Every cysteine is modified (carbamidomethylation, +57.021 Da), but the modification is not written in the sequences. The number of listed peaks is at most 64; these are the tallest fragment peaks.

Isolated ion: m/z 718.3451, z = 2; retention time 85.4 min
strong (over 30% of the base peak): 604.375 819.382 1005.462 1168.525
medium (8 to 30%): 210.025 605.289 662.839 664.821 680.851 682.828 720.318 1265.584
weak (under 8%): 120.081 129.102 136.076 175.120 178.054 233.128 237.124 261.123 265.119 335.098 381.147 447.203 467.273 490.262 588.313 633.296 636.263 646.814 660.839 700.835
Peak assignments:
- y1+ +R, 175.120
- y4+ +ESV, 490.262
- y5+ +D, 605.289
- y6+ +D, 720.318
- y7+ +V, 819.382
- y8+ +W, 1005.462
- y9+ +Y, 1168.525
- y10+ +P, 1265.584
- y10++, 633.296
- y11++ +V, 682.828
- PY-CO internal, 233.128
- PY internal, 261.123
- PYW internal, 447.203
- immonium Y, 136.076
ID: AVPYWVDDESVR (confidence 99%)
PTMs: none | Molecular formula: C65H94N16O21 | Species: Chlamydomonas reinhardtii | Measured neutral mass: 1434.676 Da | Order taken from the database: E9-V11

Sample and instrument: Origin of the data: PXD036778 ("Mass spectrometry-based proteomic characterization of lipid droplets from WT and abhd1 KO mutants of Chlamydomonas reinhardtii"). Derived from Chlamydomonas reinhardtii. Experimental condition: material: isolated lipid droplets; treatment: nitrogen starvation; genotype: abhd1-2 knockout. Protease for the digest: trypsin. MS used: Q Exactive HF.